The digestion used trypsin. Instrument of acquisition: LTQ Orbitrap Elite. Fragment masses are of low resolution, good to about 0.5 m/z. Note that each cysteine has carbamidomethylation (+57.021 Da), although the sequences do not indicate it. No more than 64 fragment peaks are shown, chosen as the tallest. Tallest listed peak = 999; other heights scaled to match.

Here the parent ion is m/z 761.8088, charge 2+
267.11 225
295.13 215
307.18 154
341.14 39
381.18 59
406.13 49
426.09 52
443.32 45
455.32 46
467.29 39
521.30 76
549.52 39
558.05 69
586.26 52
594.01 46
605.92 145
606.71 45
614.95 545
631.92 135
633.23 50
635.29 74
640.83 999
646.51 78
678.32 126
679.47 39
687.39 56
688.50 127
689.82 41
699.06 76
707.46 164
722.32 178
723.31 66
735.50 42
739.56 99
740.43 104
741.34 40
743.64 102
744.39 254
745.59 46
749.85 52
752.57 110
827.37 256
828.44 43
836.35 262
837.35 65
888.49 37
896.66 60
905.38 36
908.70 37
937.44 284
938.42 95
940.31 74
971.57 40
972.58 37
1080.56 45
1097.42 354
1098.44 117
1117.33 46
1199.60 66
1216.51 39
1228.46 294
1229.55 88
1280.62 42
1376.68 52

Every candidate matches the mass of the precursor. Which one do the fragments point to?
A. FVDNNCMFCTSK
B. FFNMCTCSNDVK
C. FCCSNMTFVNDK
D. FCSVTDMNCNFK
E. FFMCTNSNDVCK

E (FFMCTNSNDVCK).

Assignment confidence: 99%
Ion assignments:
267.11: a2
295.13: b2
307.18: y2
406.13: y3
426.09: b3
521.30: y4
586.26: b4
605.92: y10-H2O++
614.95: y10++
635.29: y5
687.39: b5
688.50: y11++
722.32: y6
723.31: y6 isotope
752.57: parent-H2O++
836.35: y7
837.35: y7 isotope
937.44: y8
938.42: y8 isotope
1097.42: y9
1098.44: y9 isotope
1117.33: b9
1216.51: b10
1228.46: y10
1229.55: y10 isotope